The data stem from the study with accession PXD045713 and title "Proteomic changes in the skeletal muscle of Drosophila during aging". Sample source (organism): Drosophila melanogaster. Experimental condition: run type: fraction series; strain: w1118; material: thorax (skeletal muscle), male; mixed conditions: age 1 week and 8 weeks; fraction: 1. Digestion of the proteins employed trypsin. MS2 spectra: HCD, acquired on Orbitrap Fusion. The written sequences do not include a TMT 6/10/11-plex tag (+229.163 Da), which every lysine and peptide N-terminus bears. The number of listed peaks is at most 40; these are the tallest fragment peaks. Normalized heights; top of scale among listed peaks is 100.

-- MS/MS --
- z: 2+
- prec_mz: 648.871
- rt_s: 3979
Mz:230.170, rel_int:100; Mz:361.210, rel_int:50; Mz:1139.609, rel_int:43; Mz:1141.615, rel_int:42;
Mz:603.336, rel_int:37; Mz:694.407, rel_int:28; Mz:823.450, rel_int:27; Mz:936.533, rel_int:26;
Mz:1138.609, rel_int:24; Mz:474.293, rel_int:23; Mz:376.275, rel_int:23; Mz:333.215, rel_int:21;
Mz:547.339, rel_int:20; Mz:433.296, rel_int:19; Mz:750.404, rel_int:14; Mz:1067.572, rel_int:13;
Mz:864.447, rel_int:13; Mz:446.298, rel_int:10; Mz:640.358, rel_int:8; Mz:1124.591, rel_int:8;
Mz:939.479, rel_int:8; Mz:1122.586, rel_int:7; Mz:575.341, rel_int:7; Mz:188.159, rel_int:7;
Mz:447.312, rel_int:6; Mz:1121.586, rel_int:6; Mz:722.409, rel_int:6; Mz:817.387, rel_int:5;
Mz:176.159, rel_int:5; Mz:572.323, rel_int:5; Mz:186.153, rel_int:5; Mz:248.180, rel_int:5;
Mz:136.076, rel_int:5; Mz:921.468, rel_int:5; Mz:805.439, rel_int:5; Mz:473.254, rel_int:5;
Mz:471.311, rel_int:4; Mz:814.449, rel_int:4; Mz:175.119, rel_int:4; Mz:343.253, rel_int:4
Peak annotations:
y1+ +K	376.275
y2+ +G	433.296
y3+ +N	547.339
y4+ +F	694.407
y5+ +E	823.450
y6+ +I	936.533
b1+ +M	361.210
b2+ +I	474.293
b3+ +E	603.336
b4+ +F	750.404
b5+ +N	864.447
b6+ +G	921.468
y5-H2O+	805.439
a1+	333.215
a2+	446.298
a3+	575.341
a4+	722.409
precursor-NH3++	640.358
whole tag	230.170
Assignment: MIEFNGK (almost certain)
Modifications: only the fixed ones
Molecular formula: C53[13C]8H99N11[15N]2O15S
Matched intensity: 67%
Protein: Phospholipase A2 activating protein homolog (Plap, Q9GUB1)
Residues: 550-556
Neutral mass: 1295.727 Da
Order not fixed by the main ion series: none